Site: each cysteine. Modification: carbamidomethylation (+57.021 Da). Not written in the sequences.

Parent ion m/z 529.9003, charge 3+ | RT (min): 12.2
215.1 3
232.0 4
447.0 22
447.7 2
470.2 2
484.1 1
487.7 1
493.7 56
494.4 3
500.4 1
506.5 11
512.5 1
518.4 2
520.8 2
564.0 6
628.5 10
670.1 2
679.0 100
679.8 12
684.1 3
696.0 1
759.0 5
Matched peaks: b(2) at 232.0 | y(11)-H2O^3 or y(7)-NH3^2 at 447.0 | y(12)^3 at 506.5 | y(9)^2 at 564.0 | y(10)^2 at 628.5 | y(11)^2 at 679.0 | y(12)^2 at 759.0
Candidates:
- ACTECGERNYISK, very high, 99%
Precursor mass error: -1.7 ppm
Explained intensity: 63%
From protein: Large ribosomal subunit protein bL33A (rpmGA, P56849)
Taxon: Bacillus subtilis
Cleavage: one end was not made by the enzyme
Stretches of unproven order: C5-K13

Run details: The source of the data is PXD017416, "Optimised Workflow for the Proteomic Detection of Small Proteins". organism=Bacillus subtilis subsp. subtilis str. 168. Sample details: strain: 168 trp+; material: cells (intracellular proteins); extract: Lys-C digest; method: LTQ Orbitrap Elite, CID. The method of fragmentation was CID. Fragment tolerance: 0.5 m/z.